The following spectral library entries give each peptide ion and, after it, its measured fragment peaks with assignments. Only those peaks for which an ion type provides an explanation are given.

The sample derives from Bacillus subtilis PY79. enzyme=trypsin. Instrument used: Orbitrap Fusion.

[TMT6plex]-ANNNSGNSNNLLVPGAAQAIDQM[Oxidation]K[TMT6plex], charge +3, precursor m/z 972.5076
<peaks>
(200.103;0.08) (internal-GAA)
(226.119;0.25) (internal-PGA)
(230.170;0.67) (tag ion)
(273.213;0.08) (a1)
(297.156;0.22) (internal-PGAA)
(301.208;0.14) (b1)
(316.126;0.07) (internal-NNS)
(376.276;0.53) (y1)
(415.251;0.25) (b2)
(425.213;0.08) (internal-PGAAQ)
(459.314;0.18) (y2-CH4SO)
(496.252;0.14) (internal-PGAAQA)
(523.311;0.09) (y2)
(529.295;0.18) (b3)
(587.374;0.28) (y3-CH4SO)
(643.338;0.47) (b4)
(651.369;0.14) (y3)
(702.398;0.40) (y4-CH4SO)
(730.371;0.37) (b5)
(766.398;0.14) (y4)
(787.390;0.38) (b6)
(815.486;0.37) (y5-CH4SO)
(879.480;0.10) (y5)
(886.524;0.24) (y6-CH4SO)
(901.434;0.49) (b7)
(988.470;0.27) (b8)
(1085.611;0.15) (y8-CH4SO)
(1199.526;0.64) (b10-NH3)
(1213.672;0.16) (y10-CH4SO)
(1216.555;1.00) (b10)
(1310.732;0.93) (y11-CH4SO)
(1312.617;0.42) (b11-NH3)
(1329.630;0.77) (b11)
</peaks>
Reliability: secure

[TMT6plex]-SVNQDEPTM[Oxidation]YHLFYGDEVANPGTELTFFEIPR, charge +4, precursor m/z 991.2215
<peaks>
(102.055;0.10) (imm(E))
(110.071;0.47) (imm(H))
(120.081;0.19) (imm(F))
(136.076;0.23) (imm(Y))
(155.081;0.19) (internal-PG)
(175.119;0.19) (y1)
(230.171;0.42) (tag ion)
(238.119;0.20) (internal-PGT-H2O)
(245.077;0.10) (internal-DE)
(251.151;0.08) (internal-HL)
(255.146;0.29) (y2-NH3)
(256.130;0.13) (internal-PGT)
(272.172;0.53) (y2)
(317.203;0.15) (b1)
(336.120;0.08) (internal-YGD)
(385.173;0.16) (internal-PGTE)
(385.257;0.34) (y3)
(416.271;0.14) (b2)
(514.299;0.15) (y4)
(530.315;0.16) (b3)
(658.374;0.18) (b4)
(661.369;0.37) (y5)
(773.401;0.74) (b5)
(808.437;0.57) (y6)
(874.450;0.17) (a6)
(902.444;0.96) (b6)
(909.485;1.00) (y7)
(1022.570;0.63) (y8)
(1100.545;0.15) (b8)
(1151.614;0.30) (y9)
(1183.583;0.24) (b9-CH4SO)
(1247.580;0.25) (b9)
(1252.662;0.27) (y10)
(1309.680;0.31) (y11)
(1346.646;0.29) (b10-CH4SO)
(1388.724;0.10) (y12-H2O)
(1406.737;0.44) (y12)
(1410.642;0.15) (b10)
(1483.703;0.58) (b11-CH4SO)
(1519.708;0.54) (a11)
(1530.687;0.11) (b11-NH3)
(1547.704;0.58) (b11)
(1596.788;0.50) (b12-CH4SO)
(1632.793;0.13) (a12)
(1660.788;0.51) (b12)
(1743.865;0.28) (b13-CH4SO)
(1807.869;0.46) (b13)
(1906.916;0.18) (b14-CH4SO)
(2078.978;0.59) (b16-CH4SO)
(2142.974;0.56) (b16)
(2208.018;0.54) (b17-CH4SO)
(2272.011;0.70) (b17)
</peaks>
Reliability: secure

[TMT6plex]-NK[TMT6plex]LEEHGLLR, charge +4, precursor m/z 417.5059
<peaks>
(102.055;0.05) (imm(E))
(110.072;0.65) (imm(H))
(143.118;0.04) (internal-GL-CO)
(158.093;0.06) (y1-NH3)
(171.113;0.03) (internal-GL)
(175.119;0.23) (y1)
(195.088;0.04) (internal-HG)
(230.171;0.27) (tag ion)
(249.099;0.03) (internal-EH-H2O)
(267.110;0.03) (internal-EH)
(271.177;0.14) (y2-NH3)
(288.204;0.10) (y2)
(308.173;0.03) (internal-HGL)
(344.214;0.08) (b1)
(401.288;0.09) (y3)
(441.284;0.05) (y4-NH3)
(458.309;1.00) (y4)
(595.370;0.31) (y5)
(673.478;0.28) (a2)
(701.472;0.52) (b2)
(706.405;0.06) (y6-H2O)
(724.412;0.06) (y6)
(786.562;0.28) (a3)
(814.559;0.31) (b3)
(835.445;0.03) (y7-H2O)
(853.455;0.05) (y7)
(943.601;0.94) (b4)
(1044.649;0.55) (a5)
(1054.633;0.03) (b5-H2O)
(1072.644;0.54) (b5)
(1181.709;0.08) (a6)
(1209.702;0.10) (b6)
(1266.725;0.03) (b7)
</peaks>
Reliability: secure

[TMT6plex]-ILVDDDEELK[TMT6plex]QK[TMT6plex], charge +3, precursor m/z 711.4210
<peaks>
(230.171;0.58) (tag ion)
(315.261;0.17) (a1)
(343.256;0.19) (b1)
(376.278;0.20) (y1)
(456.341;0.12) (b2)
(504.337;0.08) (y2)
(552.367;0.03) (y5 2+)
(555.410;0.06) (b3)
(670.439;0.11) (b4)
(674.402;0.03) (y7 2+)
(785.466;0.07) (b5)
(861.595;0.07) (y3)
(900.495;0.09) (b6)
(974.681;0.08) (y4)
(1158.576;0.07) (b8)
(1232.768;0.18) (y6)
(1790.007;0.17) (y11)
(2132.255;1.00) (parent)
</peaks>
Reliability: secure

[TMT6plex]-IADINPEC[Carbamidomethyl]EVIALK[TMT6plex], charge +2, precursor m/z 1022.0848
<peaks>
(199.109;0.02) (internal-PE-CO)
(212.104;0.02) (internal-NP)
(227.103;0.05) (internal-PE)
(228.135;0.02) (internal-IN)
(230.171;0.69) (tag ion)
(290.082;0.06) (internal-EC[Carbamidomethyl])
(315.260;0.21) (a1)
(341.146;0.02) (internal-NPE)
(343.255;0.23) (b1)
(376.277;0.30) (y1)
(386.298;0.02) (a2)
(387.135;0.07) (internal-PEC[Carbamidomethyl])
(389.150;0.05) (internal-C[Carbamidomethyl]EV)
(414.293;0.13) (b2)
(489.361;0.19) (y2)
(516.177;0.12) (internal-PEC[Carbamidomethyl]E)
(529.320;1.00) (b3)
(560.399;0.26) (y3)
(614.411;0.04) (a4)
(615.246;0.08) (internal-PEC[Carbamidomethyl]EV)
(642.404;0.18) (b4)
(673.483;0.15) (y4)
(728.332;0.03) (internal-PEC[Carbamidomethyl]EVI)
(728.452;0.07) (a5)
(739.423;0.02) (b5-NH3)
(756.447;0.44) (b5)
(772.550;0.07) (y5)
(853.499;0.02) (b6)
(901.594;0.02) (y6)
(982.542;0.06) (b7)
(1061.622;0.06) (y7)
(1114.579;0.02) (a8)
(1142.570;0.03) (b8)
(1243.624;0.04) (a9)
(1271.612;0.11) (b9)
(1287.718;0.12) (y9)
(1342.686;0.02) (a10)
(1370.683;0.05) (b10)
(1401.753;0.02) (y10)
(1483.763;0.02) (b11)
</peaks>
Reliability: secure